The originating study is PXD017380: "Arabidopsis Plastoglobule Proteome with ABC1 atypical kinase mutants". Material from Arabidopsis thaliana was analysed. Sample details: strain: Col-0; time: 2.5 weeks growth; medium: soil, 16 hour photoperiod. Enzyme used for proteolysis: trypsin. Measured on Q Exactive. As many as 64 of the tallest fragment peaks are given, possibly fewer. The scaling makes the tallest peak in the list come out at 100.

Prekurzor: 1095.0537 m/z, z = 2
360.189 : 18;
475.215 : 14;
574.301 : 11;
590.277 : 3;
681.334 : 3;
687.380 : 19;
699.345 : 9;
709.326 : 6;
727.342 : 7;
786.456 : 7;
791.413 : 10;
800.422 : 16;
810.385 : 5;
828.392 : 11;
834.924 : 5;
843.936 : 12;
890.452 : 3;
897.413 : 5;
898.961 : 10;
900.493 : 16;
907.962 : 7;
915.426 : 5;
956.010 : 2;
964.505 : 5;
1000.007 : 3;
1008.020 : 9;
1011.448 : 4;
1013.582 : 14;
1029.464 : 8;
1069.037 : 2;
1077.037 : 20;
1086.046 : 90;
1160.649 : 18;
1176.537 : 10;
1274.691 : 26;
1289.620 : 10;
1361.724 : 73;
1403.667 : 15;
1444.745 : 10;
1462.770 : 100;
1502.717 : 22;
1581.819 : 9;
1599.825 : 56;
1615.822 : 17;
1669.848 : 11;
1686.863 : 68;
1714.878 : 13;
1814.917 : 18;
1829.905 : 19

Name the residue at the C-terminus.
Arginine (R).

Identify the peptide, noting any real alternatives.
SSSLQSHTSNFLNVLVDANR
ID confidence: 0.99
Could also be: none

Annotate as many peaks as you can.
[(574.30, "y5"), (590.28, "b6"), (687.38, "y6"), (699.35, "a7"), (709.33, "b7-H2O"), (727.34, "b7"), (786.46, "y7"), (791.41, "y14-H2O^2+"), (800.42, "y14^2+"), (810.39, "b8-H2O"), (828.39, "b8"), (834.92, "y15-H2O^2+"), (843.94, "y15^2+"), (897.41, "b9-H2O"), (898.96, "y16-H2O^2+"), (900.49, "y8"), (907.96, "y16^2+"), (915.43, "b9"), (964.51, "y17^2+"), (1008.02, "y18^2+"), (1011.45, "b10-H2O"), (1013.58, "y9"), (1029.46, "b10"), (1086.05, "precursor-H2O^2+"), (1160.65, "y10"), (1176.54, "b11"), (1274.69, "y11"), (1289.62, "b12"), (1361.72, "y12"), (1403.67, "b13"), (1444.75, "y13-H2O"), (1462.77, "y13"), (1502.72, "b14"), (1581.82, "y14-H2O"), (1599.83, "y14"), (1615.82, "b15"), (1669.85, "y15-NH3"), (1686.86, "y15"), (1714.88, "b16"), (1814.92, "y16"), (1829.91, "b17")]

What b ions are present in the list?
b6, b7, b8, b9, b10, b11, b12, b13, b14, b15, b16 and b17.

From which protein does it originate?
ATP synthase subunit delta, chloroplastic (ATPD, Q9SSS9), residues 112 to 131.

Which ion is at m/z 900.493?
m/z 900.493 represents y8, namely the last 8 residues (NVLVDANR), charge 1+.

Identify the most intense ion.
That peak, m/z 1462.770, is y13: the last 13 residues (TSNFLNVLVDANR), charge 1+.